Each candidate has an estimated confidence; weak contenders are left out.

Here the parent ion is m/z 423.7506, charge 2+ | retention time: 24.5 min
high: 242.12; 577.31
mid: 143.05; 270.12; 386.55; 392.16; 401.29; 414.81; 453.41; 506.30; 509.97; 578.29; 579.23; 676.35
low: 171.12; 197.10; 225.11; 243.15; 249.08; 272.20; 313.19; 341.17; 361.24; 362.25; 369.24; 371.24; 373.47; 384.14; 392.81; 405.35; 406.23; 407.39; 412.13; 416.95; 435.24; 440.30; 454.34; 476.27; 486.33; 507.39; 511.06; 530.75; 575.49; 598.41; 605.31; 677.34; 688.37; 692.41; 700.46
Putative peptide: LGAVAYPR (90%)
Monoisotopic mass: 845.4759 Da
Precursor mass error: +12.6 ppm
Intensity explained: 36%
Bond coverage: 4 of 7
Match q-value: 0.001
From protein: Decaprenyl-phosphate N-acetylglucosaminephosphotransferase (wecA, P9WMW5)
Location: 58-65
Protein's organism: Mycobacterium tuberculosis
Precursor neutral mass: 845.487 Da
Residues whose order the peaks leave open: L1-G2, Y6-R8
Marked peaks: 435.24 -> y3; 506.30 -> y4; 605.31 -> y5; 676.35 -> y6; 242.12 -> b3; 341.17 -> b4; 412.13 -> b5; 225.11 -> b3-NH3; 143.05 -> a2; 313.19 -> a4; 414.81 -> precursor-H2O^2; 507.39 -> y4 M+1; 677.34 -> y6 M+1

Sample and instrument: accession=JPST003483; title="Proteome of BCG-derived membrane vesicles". This sample is of Mycobacterium tuberculosis variant bovis BCG origin. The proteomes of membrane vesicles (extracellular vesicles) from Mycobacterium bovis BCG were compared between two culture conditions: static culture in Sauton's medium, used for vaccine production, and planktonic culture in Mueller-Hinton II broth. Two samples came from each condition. Recorded for this sample: strain: BCG; material: membrane vesicles; extract: SDS-PAGE in-gel tryptic digest. Protease: trypsin. For these measurements the instrument was LTQ Orbitrap Velos Pro. Fragment masses are of low resolution, good to about 0.5 m/z.